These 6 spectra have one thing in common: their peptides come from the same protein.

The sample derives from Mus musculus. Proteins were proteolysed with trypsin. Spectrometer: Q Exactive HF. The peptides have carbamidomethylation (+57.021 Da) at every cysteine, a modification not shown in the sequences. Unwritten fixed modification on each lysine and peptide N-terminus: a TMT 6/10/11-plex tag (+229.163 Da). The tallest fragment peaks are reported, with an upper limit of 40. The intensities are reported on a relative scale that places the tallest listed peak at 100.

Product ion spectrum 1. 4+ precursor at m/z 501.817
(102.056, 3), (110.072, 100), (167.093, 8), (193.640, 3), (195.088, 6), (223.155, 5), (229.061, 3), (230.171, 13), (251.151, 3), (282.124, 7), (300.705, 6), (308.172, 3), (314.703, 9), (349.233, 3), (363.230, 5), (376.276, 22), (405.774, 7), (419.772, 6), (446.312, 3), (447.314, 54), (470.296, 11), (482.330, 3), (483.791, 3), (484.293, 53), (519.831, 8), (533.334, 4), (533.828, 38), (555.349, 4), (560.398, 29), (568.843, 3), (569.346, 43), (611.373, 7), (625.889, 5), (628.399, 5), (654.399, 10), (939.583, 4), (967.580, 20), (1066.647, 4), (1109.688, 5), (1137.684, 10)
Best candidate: RIEPLEVALGHLAK
Chance of being right: 0.99
Next best: none in contention
Labelled peaks:
110.072,H immonium
447.314,y2+
484.293,b6++
569.346,b8++
533.828,b7++
560.398,y3+
376.276,y1+
967.580,b6+
230.171,intact tag
654.399,b10++
1137.684,b8+
314.703,b3++
167.093,int GH-CO
611.373,b3-NH3+
419.772,b5++
195.088,int GH
1109.688,a8+
223.155,int HL-CO
625.889,b9++
628.399,b3+
363.230,b4++
1066.647,b7+
939.583,a6+
251.151,int HL
308.172,int LGH
349.233,y4++
193.640,b1++
482.330,b2-NH3+
102.056,E immonium

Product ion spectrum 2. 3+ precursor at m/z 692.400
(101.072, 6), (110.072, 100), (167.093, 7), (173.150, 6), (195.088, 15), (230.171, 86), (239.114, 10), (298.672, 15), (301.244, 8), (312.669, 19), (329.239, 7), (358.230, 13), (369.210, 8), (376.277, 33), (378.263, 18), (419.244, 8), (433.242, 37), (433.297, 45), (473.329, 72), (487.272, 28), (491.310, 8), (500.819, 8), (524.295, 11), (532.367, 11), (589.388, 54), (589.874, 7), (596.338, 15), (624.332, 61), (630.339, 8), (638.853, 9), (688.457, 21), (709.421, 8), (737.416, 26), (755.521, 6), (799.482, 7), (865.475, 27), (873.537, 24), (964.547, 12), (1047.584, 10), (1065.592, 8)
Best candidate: QEHIQVTHGQVGVGK
Chance of being right: 0.99
Next best: none in contention
Labelled peaks:
110.072,H immonium
230.171,intact tag
624.332,b3+
589.388,y4+
433.297,y2+
433.242,b5++
376.277,y1+
487.272,b2+
865.475,b5+
737.416,b4+
873.537,y7+
688.457,y5+
312.669,b3++
195.088,int HG
596.338,a3+
358.230,b1+
964.547,b6+
532.367,y3+
524.295,b7-H2O++
1047.584,b7-H2O+
239.114,int TH
630.339,b9++
1065.592,b7+
369.210,b4++
709.421,a4+
167.093,int HG-CO
799.482,y6-NH3+
101.072,Q immonium

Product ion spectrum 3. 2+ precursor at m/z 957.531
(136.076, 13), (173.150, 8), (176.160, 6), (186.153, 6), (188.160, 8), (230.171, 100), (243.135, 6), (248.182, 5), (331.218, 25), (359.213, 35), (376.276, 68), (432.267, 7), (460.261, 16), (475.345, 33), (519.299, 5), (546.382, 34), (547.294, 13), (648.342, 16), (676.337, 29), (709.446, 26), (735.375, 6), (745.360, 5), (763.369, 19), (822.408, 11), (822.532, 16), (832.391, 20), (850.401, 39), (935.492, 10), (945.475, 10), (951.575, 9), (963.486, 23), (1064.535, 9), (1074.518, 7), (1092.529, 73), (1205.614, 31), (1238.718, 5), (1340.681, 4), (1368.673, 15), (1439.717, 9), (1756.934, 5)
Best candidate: ETSESSLELYAVK
Chance of being right: 0.99
Next best: none in contention
Labelled peaks:
230.171,intact tag
1092.529,b8+
376.276,y1+
850.401,b6+
359.213,b1+
546.382,y3+
475.345,y2+
1205.614,b9+
676.337,b4+
709.446,y4+
331.218,a1+
963.486,b7+
832.391,b6-H2O+
763.369,b5+
822.532,y5+
648.342,a4+
460.261,b2+
1368.673,b10+
547.294,b3+
136.076,Y immonium
822.408,a6+
945.475,b7-H2O+
935.492,a7+
1064.535,a8+
951.575,y6+
1439.717,b11+
432.267,a2+
1074.518,b8-H2O+
735.375,a5+
243.135,int LE
519.299,a3+
745.360,b5-H2O+
1238.718,y9+
1340.681,a10+

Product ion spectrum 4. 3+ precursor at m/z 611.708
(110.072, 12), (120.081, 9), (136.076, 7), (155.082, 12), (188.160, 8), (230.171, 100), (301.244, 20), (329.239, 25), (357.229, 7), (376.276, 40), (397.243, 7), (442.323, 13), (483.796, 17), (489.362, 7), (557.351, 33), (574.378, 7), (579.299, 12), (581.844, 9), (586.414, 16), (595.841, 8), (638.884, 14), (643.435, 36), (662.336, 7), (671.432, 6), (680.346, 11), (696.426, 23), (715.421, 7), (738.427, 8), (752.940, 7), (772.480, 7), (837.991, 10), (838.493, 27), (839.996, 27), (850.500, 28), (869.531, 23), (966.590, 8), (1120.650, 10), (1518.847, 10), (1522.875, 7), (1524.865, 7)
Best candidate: VLDRPGPPEGPLK
Chance of being right: 0.99
Next best: none in contention
Labelled peaks:
230.171,intact tag
376.276,y1+
643.435,y4+
557.351,b3+
850.500,b6-NH3+
329.239,b1+
696.426,b4-NH3+
869.531,y6+
301.244,a1+
483.796,y7++
586.414,y3+
638.884,y10++
442.323,b2+
155.082,int PG
1120.650,y9+
966.590,y7+
595.841,b9++
357.229,b4++
397.243,b5-NH3++
772.480,y5+
489.362,y2+
752.940,y12++

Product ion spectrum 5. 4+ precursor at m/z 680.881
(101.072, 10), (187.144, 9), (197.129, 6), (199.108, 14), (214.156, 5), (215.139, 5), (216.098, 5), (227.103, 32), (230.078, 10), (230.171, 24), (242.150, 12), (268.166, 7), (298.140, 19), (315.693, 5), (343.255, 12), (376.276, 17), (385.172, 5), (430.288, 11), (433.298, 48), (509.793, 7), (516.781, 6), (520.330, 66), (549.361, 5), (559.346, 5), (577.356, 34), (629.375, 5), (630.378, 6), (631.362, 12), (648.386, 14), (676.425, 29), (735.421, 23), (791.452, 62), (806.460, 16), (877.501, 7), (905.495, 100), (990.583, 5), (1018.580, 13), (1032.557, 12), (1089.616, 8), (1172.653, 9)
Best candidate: ISFVDNIATLQLGSPEASQSGK
Chance of being right: 0.99
Next best: none in contention
Labelled peaks:
905.495,b6+
520.330,y3+
791.452,b5+
433.298,y2+
577.356,b3+
227.103,int PE
676.425,b4+
230.171,intact tag
735.421,y5+
298.140,int PEA
376.276,y1+
806.460,y6+
199.108,int PE-CO
648.386,y4+
1018.580,b7+
242.150,int LQ
343.255,b1+
631.362,y4-NH3+
1032.557,y8+
430.288,b2+
230.078,int DN
101.072,Q immonium
187.144,int TL-CO
1172.653,b9-H2O+
1089.616,b8+
877.501,a6+
516.781,y8++
197.129,int TL-H2O
630.378,y4-H2O+
216.098,int SQ
549.361,a3+
215.139,int TL
990.583,a7+
315.693,y4-H2O++
214.156,int LQ-CO
385.172,int SPEA
559.346,b3-H2O+

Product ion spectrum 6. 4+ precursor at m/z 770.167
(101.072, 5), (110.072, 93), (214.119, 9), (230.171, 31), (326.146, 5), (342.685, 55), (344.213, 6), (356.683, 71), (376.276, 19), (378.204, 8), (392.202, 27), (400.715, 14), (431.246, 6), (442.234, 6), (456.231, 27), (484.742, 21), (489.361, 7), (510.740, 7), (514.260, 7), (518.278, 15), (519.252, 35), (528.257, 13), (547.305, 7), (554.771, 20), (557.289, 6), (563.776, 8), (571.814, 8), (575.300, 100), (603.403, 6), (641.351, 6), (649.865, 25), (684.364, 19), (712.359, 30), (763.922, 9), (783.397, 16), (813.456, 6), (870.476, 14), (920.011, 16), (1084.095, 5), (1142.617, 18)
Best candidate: NSSGHAQGSAIVNVLDRPGPCQNLK
Chance of being right: 0.99
Next best: none in contention
Labelled peaks:
575.300,b4+
110.072,H immonium
356.683,b5++
519.252,b9-H2O++
230.171,intact tag
712.359,b5+
392.202,b6++
456.231,b7++
649.865,y9++
484.742,b8++
554.771,b10-H2O++
684.364,a5+
376.276,y1+
1142.617,y8+
920.011,y14++
783.397,b6+
518.278,b3+
870.476,y13++
528.257,b9++
763.922,y11++
214.119,int VN
571.814,y8++
563.776,b10++
489.361,y2+
547.305,a4+
431.246,b2+
813.456,y12++
641.351,y9-NH3++
557.289,b4-H2O+
344.213,b1+
603.403,y3+
442.234,int NVLD
1084.095,y18++
101.072,Q immonium

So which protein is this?
Titin (Ttn, A2ASS6).